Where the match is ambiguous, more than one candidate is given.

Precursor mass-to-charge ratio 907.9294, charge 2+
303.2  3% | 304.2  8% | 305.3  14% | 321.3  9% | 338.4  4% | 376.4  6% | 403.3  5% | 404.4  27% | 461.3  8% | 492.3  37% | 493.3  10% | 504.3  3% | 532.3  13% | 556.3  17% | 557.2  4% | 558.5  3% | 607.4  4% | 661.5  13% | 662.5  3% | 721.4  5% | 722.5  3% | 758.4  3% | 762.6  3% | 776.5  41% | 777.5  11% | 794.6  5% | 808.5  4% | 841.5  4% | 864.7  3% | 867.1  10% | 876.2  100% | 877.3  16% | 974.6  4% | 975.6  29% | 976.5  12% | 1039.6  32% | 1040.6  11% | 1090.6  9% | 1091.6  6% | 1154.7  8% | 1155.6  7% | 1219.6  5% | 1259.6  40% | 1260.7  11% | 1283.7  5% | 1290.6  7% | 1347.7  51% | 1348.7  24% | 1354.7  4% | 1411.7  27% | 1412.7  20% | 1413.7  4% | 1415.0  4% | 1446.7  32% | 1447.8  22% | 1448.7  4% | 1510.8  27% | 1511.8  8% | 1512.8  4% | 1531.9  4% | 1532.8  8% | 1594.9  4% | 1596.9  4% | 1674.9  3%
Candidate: (itraq8)-VGAEDTD(-h2o)GIDM(ox)AYR, fair, 65% or (itraq8)-VGAEDT(-h2o)DGIDM(ox)AYR, speculative, 15% or (itraq8)-VGAEDTDGID(-h2o)M(ox)AYR, speculative, 10%
Localization is not certain.
Protein: Alanine--tRNA ligase, cytoplasmic (Aars1, P50475)
Annotated peaks, taking the likeliest candidate:
* 776.5 = b5
* 1259.6 = b10
* 1039.6 = y9
* 1411.7 = y13
* 404.4 = b1
* 1412.7 = y13 13C
* 556.3 = y4
* 532.3 = b3
* 661.5 = b4
* 1040.6 = y9 13C
* 1260.7 = b10 13C
* 777.5 = b5 13C
* 321.3 = y2-NH3
* 1154.7 = y10
* 461.3 = b2
* 1155.6 = y10 13C
* 376.4 = a1
* 1283.7 = y11
* 557.2 = y4 13C
* 841.5 = y7
* 1354.7 = y12
* 338.4 = y2
* 974.6 = b7
* 504.3 = a3
* 662.5 = b4 13C
* 758.4 = b5-H2O

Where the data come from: Sample: Rattus rattus. Peptides were produced with trypsin as the protease. Instrument: LTQ Orbitrap Velos, CID. Fragment masses are of low resolution, good to about 0.5 m/z.